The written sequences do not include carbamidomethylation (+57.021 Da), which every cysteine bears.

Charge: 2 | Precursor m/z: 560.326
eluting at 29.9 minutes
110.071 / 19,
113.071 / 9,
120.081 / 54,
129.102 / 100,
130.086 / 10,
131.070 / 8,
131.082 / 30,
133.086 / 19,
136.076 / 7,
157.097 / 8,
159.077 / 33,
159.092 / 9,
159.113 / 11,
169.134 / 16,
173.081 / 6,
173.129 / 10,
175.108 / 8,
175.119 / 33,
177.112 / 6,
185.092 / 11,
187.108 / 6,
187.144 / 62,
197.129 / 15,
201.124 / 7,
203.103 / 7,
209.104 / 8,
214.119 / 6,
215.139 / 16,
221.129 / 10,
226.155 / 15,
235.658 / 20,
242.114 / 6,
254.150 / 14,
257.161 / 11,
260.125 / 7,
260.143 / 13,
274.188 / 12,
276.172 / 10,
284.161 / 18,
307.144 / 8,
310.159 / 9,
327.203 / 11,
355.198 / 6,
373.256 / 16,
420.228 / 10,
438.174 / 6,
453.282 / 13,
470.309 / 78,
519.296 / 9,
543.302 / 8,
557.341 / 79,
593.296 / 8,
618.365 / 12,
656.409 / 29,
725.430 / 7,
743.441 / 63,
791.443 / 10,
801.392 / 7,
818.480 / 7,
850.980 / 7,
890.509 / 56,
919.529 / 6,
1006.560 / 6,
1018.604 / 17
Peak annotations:
307.144 → y2
420.228 → y3
519.296 → y4
618.365 → y5
818.480 → y7
919.529 → y8
1006.560 → y9
201.124 → b2
129.102 → y1-H2O
130.086 → y1-NH3
284.161 → b3-H2O
173.129 → a2
Rank 1: LSTSIVVLCK - probable, 90%
PTMs: only the fixed ones; Molecular formula: C49H90N12O15S; Matched intensity: 18%; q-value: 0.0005; Source protein: Discs overgrown protein kinase (dco, O76324); Species: Drosophila melanogaster; Observed mass: 1118.637 Da; Order taken from the database: S4-I5, C9-K10
Probably co-isolated: TGTITTFKDAHNMKVMKFSVSPVVR, charge 5, m/z 559.70; its peaks: b2 159.077, y1 175.119, b3 260.125, y2 274.188, y3 373.256, y4 470.309, y5 557.341, y6 656.409, y7 743.441, y8 890.509, y9 1018.604

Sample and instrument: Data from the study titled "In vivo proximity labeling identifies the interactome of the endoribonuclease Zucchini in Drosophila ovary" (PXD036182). Sample organism: Drosophila melanogaster. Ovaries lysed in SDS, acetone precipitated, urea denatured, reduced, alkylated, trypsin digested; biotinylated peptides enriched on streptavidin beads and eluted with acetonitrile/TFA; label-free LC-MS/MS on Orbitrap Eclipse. Experimental condition: material: ovary; genotype: transgenic Zucchini-TurboID; treatment: bait: Zucchini-TurboID; extract: streptavidin-enriched biotinylated peptides. Proteins were digested with trypsin. Fragmentation was carried out by HCD, with Orbitrap Eclipse as the instrument.